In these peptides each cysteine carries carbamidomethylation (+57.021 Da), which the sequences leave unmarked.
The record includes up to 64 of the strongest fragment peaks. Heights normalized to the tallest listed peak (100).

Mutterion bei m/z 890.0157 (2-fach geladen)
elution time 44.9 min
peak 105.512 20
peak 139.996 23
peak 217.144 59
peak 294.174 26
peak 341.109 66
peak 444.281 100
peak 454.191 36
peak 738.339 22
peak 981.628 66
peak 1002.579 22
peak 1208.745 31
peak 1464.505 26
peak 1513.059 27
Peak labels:
| m/z | ion |
|---|---|
| 444.281 | y4 |
| 981.628 | y9 |
| 1208.745 | y11 +NL |
| 341.109 | b3-18 |
| 454.191 | b4-18 |
Candidate peptides: {"ENDLVNLPITLLPSLK": "low"}
Observed mass: 1778.017 Da

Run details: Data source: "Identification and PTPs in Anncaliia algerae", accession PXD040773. The sample material stems from Anncaliia algerae. Spores germinated 2 h at 20 °C; polar tubes sonicated and purified by centrifugation; proteins extracted (total SDS/DTT, SDS, or sequential SDS then DTT), trypsin digested; nano-LC C18, Q Exactive HF-X, data-dependent acquisition, Mascot search. Sample conditions: material: purified polar tubes from germinated spores; extract: sequential extract: 2.5% SDS, then 2.5% SDS with 100 mM DTT. Protease: trypsin. The data were collected using HCD fragmentation.